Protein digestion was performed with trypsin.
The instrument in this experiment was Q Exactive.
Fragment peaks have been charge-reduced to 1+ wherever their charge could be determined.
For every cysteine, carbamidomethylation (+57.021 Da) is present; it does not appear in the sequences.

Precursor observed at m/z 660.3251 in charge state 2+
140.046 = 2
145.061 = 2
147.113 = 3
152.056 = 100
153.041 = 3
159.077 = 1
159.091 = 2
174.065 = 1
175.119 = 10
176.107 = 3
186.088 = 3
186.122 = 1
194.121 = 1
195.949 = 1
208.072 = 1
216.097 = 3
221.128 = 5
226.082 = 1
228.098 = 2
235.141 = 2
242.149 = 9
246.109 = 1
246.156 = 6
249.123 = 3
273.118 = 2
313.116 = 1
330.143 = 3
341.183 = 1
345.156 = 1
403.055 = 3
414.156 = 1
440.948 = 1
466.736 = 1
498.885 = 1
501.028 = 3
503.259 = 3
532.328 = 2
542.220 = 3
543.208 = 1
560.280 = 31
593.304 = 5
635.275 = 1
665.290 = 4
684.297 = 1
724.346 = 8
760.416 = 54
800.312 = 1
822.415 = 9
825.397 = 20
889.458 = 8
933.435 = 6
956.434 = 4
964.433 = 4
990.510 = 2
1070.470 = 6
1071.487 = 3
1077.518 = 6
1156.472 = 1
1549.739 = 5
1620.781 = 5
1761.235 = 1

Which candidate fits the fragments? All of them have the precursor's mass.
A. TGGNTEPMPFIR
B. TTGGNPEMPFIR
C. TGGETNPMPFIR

Option A. Looking at matched b and y ions, we get 8 for A, 3 for B and 5 for C.

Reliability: firm, 99%
Ion assignments: 760.416 y(6), 175.119 y(1), 889.458 y(7), 216.097 b(3), 542.220 b(6)-18, 330.143 b(4), 990.510 y(8), 532.328 y(4), 273.118 internal GNT, 414.156 b(5)-17, 159.077 b(2), 543.208 b(6)-17, 313.116 b(4)-17